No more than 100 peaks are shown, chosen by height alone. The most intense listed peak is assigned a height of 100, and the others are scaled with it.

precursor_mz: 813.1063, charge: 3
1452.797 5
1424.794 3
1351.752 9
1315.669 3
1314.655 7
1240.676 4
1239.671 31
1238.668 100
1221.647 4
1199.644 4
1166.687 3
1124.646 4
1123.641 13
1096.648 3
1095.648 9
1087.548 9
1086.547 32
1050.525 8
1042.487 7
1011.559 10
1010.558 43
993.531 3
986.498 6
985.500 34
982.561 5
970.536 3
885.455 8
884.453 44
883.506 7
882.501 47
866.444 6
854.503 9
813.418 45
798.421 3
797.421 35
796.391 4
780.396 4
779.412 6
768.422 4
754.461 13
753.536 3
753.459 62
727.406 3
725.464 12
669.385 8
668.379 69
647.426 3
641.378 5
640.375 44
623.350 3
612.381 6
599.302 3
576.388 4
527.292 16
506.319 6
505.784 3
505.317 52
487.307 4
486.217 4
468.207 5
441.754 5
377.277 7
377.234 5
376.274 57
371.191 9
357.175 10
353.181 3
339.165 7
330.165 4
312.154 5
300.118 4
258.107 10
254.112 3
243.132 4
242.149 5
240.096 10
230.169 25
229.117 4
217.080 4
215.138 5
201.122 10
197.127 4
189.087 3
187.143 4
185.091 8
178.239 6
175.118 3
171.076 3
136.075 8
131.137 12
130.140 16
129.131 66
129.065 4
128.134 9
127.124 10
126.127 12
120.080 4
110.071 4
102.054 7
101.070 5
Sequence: RIQEIIEQLDITTSEYEK(tmt)
How sure: 99%
Close rivals: n/a
Modified residues: a TMT 6/10/11-plex tag on K18
Formula: C104[13C]4H178N25[15N]O37
Calculated mass: 2436.2951 Da
Mass error: +0.8 ppm
Intensity explained: 89%
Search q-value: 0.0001
Protein match: 60 kDa heat shock protein, mitochondrial (A0ABI7YC12)
Protein's organism: Felis catus
Fragment ions: y(1) = 376.274; y(2) = 505.317; y(3) = 668.379; y(4) = 797.421; y(5) = 884.453; y(6) = 985.500; y(7) = 1086.547; y(9) = 1314.655; b(4) = 527.292; b(5) = 640.375; b(6) = 753.459; b(6)++ = 377.234; b(7) = 882.501; b(7)++ = 441.754; b(8) = 1010.558; b(8)++ = 505.784; b(9) = 1123.641; b(10) = 1238.668; b(11) = 1351.752; b(12) = 1452.797; y(2)-H2O = 487.307; y(4)-H2O = 779.412; y(4)-NH3 = 780.396; y(5)-H2O = 866.444; b(5)-NH3 = 623.350; b(8)-NH3 = 993.531; b(10)-NH3 = 1221.647; b(13)-H2O++ = 768.422; a(5) = 612.381; a(6) = 725.464; a(7) = 854.503; a(8) = 982.561; a(9) = 1095.648; int. TS-H2O = 171.076; int. IT-CO = 187.143; int. TS = 189.087; int. IT-H2O = 197.127; int. LD-CO = 201.122; int. IT = 215.138; int. SE = 217.080; int. LD = 229.117; int. QE-H2O = 240.096; int. IQ = 242.149; int. EI = 243.132; int. QE = 258.107; int. DIT-H2O = 312.154; int. DIT = 330.165; int. IQE-H2O = 353.181; int. QLD = 357.175; int. IQE = 371.191; int. EQLD = 486.217; imm Q = 101.070; imm E = 102.054; imm Y = 136.075; intact tag = 230.169; tag reporter = 126.127; tag reporter = 127.124; tag reporter = 128.134; tag reporter = 129.131; tag reporter = 130.140; tag reporter = 131.137; y(1) iso1 = 377.277; y(2) iso1 = 506.319; b(5) iso1 = 641.378; y(3) iso1 = 669.385; b(6) iso1 = 754.461; y(4) iso1 = 798.421; b(7) iso1 = 883.506; y(5) iso1 = 885.455; y(6) iso1 = 986.498; b(8) iso1 = 1011.559; y(7) iso1 = 1087.548; a(9) iso1 = 1096.648; b(9) iso1 = 1124.646; b(10) iso1 = 1239.671; b(10) iso2 = 1240.676; y(9) iso1 = 1315.669

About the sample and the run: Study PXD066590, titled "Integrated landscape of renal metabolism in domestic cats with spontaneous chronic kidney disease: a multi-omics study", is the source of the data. organism=Felis catus. Cleaved with trypsin. MS instrument: Orbitrap Fusion Lumos.